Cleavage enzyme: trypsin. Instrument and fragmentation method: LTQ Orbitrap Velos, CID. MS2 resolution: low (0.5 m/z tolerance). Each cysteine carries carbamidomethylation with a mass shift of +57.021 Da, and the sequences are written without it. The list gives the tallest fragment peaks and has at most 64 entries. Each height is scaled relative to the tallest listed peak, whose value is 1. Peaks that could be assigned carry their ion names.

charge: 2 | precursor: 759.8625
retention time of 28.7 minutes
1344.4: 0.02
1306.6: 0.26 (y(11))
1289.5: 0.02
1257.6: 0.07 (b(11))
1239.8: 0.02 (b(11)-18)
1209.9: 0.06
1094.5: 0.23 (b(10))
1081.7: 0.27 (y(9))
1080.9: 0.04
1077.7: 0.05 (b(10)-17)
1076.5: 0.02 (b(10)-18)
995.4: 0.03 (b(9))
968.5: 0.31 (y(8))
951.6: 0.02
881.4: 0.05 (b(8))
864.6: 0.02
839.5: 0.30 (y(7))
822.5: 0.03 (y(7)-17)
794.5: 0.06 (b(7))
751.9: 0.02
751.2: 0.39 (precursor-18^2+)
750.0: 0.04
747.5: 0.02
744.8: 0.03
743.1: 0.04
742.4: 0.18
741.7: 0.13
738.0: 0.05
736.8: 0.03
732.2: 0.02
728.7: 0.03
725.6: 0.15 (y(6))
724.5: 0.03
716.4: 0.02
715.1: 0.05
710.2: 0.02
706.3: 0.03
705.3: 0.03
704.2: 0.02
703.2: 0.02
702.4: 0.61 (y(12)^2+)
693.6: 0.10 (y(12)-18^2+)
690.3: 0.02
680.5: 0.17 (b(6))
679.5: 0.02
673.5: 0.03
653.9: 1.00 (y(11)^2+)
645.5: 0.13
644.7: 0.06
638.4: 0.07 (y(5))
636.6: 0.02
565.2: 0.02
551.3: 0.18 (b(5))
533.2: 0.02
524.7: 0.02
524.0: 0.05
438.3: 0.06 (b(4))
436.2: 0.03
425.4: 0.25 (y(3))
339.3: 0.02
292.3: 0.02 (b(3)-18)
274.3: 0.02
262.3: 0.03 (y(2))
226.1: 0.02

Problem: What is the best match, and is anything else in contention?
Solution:
  DPPQLENSNVYSR (confidence 99%)

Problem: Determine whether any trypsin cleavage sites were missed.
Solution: Count: 0.

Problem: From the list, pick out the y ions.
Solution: y2, y3, y5, y6, y7, y8, y9, y11 and y12.